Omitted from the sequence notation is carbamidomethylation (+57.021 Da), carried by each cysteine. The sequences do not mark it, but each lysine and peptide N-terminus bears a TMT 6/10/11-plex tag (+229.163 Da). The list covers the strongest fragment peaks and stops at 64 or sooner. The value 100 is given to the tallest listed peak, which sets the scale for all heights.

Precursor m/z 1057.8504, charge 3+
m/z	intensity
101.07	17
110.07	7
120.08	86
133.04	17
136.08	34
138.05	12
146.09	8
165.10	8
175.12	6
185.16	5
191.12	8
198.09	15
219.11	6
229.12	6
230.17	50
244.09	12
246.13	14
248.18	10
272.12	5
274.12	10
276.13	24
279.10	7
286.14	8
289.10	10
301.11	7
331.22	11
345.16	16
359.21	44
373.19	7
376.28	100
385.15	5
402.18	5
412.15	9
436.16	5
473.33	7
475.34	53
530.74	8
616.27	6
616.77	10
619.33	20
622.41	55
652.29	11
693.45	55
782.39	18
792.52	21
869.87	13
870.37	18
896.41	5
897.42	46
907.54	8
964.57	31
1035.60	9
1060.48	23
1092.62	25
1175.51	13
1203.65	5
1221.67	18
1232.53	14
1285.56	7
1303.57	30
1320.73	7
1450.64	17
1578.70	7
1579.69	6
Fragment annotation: imm. Q at 101.07 | imm. F at 120.08 | imm. C(cam) at 133.04 | imm. Y at 136.08 | internal AF-CO at 191.12 | internal AF at 219.11 | internal VE at 229.12 | intact tag at 230.17 | internal N[Deamidated]GA at 244.09 | internal CL-CO at 246.13 | internal GDV at 272.12 | internal CL at 274.12 | internal FQ at 276.13 | internal YD at 279.10 | internal VEG at 286.14 | internal QC at 289.10 | internal GAGD at 301.11 | a1 at 331.22 | b1 at 359.21 | internal CLV at 373.19 | y1 at 376.28 | internal QCL at 402.18 | internal FQC at 436.16 | y2 at 475.34 | b3 at 619.33 | y3 at 622.41 | y4 at 693.45 | b4 at 782.39 | y5 at 792.52 | b5 at 897.42 | y6 at 907.54 | y7 at 964.57 | y8 at 1035.60 | b6 at 1060.48 | y9 at 1092.62 | b7 at 1175.51 | y10-H2O at 1203.65 | y10 at 1221.67 | b8 at 1232.53 | b9-H2O at 1285.56 | b9 at 1303.57 | y11 at 1320.73 | b10 at 1450.64 | b11 at 1578.70
Possible peptides:
1. EPYYDYN[Deamidated]GAFQCLVEGAGDVAFVK - 99%
Modifications: deamidation on N7
Chemical formula: C140[13C]8H213N29[15N]2O44S
Calculated monoisotopic mass: 3170.5312 Da
Precursor error: -0.6 ppm
Neutral mass: 3170.529 Da
Residues whose order the peaks leave open: P2-Y3, C12-L13

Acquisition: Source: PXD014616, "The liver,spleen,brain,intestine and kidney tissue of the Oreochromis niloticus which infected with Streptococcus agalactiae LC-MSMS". Organism(s): Oreochromis niloticus niloticus. Conditions of this sample: fraction: 10. Proteins were digested with trypsin. Instrument used: Q Exactive. Fragmentation used: HCD.